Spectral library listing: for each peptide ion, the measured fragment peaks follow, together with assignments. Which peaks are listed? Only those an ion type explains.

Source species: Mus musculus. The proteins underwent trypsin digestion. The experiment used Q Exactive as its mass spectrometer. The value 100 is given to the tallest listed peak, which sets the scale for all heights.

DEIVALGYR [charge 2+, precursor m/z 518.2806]
72.082 , 27 <immonium V> / 84.045 , 10 <immonium E-H2O> / 86.097 , 96 <immonium L/I> / 88.040 , 8 <a1> / 102.056 , 9 <immonium E> /
112.087 , 3 <immonium R-NH3> / 136.076 , 15 <immonium Y> / 158.093 , 6 <y1-NH3> / 171.113 , 3 <int. VA> / 175.119 , 17 <y1> /
185.128 , 2 <int. AL> / 185.165 , 13 <int. IV-CO> / 193.097 , 4 <int. GY-CO> / 213.160 , 6 <int. IV> / 217.082 , 57 <a2> /
221.092 , 1 <int. GY> / 242.149 , 1 <int. ALG> / 245.077 , 100 <b2> / 321.156 , 5 <y2-NH3> / 330.167 , 4 <a3> /
338.184 , 3 <y2> / 340.152 , 2 <b3-H2O> / 358.161 , 21 <b3> / 378.178 , 6 <y3-NH3> / 395.204 , 17 <y3> /
457.230 , 3 <b4> / 491.264 , 2 <y4-NH3> / 508.290 , 19 <y4> / 528.262 , 1 <b5> / 562.298 , 2 <y5-NH3> /
579.325 , 58 <y5> / 678.394 , 61 <y6> / 791.477 , 21 <y7>
Confidence: 0.99

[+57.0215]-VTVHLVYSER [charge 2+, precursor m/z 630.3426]
110.072 , 42 <immonium H> / 112.088 , 3 <immonium R-NH3> / 129.102 , 100 <a1> / 136.076 , 2 <immonium Y> / 158.093 , 1 <y1-NH3> /
173.129 , 4 <int. TV-CO> / 175.119 , 23 <y1> / 201.124 , 1 <int. TV> / 209.140 , 6 <int. VH-CO> / 217.083 , 1 <int. SE> /
223.155 , 9 <int. HL-CO> / 230.150 , 17 <a2> / 237.134 , 10 <int. VH> / 240.134 , 64 <b2-H2O> / 251.150 , 18 <int. HL> /
258.145 , 20 <b2> / 304.164 , 1 <y2> / 320.172 , 3 <int. TVH-H2O> / 338.183 , 7 <int. TVH> / 339.203 , 23 <b3-H2O> /
350.218 , 10 <int. VHL> / 374.166 , 4 <y3-NH3> / 391.193 , 7 <y3> / 451.268 , 4 <int. TVHL> / 452.238 , 44 <y7^2> /
466.276 , 4 <a4> / 494.273 , 17 <b4> / 501.771 , 8 <y8^2> / 537.231 , 2 <y4-NH3> / 552.294 , 7 <y9^2> /
552.798 , 7 <y9^2 13C> / 554.257 , 21 <y4> / 607.355 , 7 <b5> / 621.334 , 1 <precursor-H2O^2> / 636.296 , 1 <y5-NH3> /
653.326 , 48 <y5> / 706.422 , 3 <b6> / 766.409 , 58 <y6> / 886.440 , 4 <y7-NH3> / 903.468 , 72 <y7> /
1002.536 , 37 <y8> / 1086.561 , 1 <y9-NH3> / 1103.585 , 23 <y9>
Confidence: 0.85